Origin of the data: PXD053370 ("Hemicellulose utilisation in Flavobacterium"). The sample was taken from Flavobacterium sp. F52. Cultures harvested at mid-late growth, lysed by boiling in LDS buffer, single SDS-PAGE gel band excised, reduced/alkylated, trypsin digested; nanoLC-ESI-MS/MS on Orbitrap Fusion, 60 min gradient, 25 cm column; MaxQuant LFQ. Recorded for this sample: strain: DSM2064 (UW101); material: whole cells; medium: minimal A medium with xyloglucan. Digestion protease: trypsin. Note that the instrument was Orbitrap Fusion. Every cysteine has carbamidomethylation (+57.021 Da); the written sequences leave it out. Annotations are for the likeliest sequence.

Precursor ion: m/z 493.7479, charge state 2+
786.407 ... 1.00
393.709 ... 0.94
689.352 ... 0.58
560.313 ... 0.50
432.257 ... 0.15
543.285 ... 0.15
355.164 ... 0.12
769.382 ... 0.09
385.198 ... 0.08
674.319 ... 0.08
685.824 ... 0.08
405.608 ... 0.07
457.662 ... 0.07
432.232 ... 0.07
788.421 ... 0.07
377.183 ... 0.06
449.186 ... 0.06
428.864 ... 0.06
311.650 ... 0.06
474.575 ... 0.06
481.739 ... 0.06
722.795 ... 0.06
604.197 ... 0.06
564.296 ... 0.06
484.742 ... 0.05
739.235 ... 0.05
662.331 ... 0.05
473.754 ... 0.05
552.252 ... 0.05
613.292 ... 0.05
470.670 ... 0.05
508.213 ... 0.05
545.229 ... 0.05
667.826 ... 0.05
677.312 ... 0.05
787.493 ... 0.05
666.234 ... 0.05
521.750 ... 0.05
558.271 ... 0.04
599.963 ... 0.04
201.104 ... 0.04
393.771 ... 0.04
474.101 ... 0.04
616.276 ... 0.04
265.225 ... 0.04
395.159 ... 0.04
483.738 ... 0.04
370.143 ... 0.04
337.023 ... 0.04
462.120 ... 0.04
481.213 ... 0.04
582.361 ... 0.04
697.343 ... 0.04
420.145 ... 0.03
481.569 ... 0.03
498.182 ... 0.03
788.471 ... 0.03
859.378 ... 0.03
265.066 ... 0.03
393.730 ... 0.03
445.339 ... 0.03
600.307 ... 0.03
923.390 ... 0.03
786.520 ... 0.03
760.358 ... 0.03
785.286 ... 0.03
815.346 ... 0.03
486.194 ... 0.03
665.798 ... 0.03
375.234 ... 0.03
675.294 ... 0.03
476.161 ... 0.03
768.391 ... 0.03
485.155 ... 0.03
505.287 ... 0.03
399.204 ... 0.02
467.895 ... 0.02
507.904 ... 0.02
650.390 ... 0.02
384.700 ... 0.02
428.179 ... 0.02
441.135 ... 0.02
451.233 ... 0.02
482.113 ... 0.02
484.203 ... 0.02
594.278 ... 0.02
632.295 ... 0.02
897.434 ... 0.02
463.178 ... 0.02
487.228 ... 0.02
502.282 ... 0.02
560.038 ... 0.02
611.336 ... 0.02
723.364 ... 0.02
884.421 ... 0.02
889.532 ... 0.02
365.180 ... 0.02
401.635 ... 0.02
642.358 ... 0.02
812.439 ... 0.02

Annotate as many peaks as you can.
375.234: y3+, 432.257: y4+, 560.313: y5+, 689.352: y6+, 786.407: y7+, 393.709: y7++, 543.285: y5-NH3+, 768.391: y7-H2O+, 769.382: y7-NH3+, 384.700: y7-H2O++, 385.198: y7-NH3++, 897.434: y8-H2O+, 484.742: prec-H2O++, 484.203: internal-EPEQ

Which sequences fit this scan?
AEPEQGISR (confidence 99%)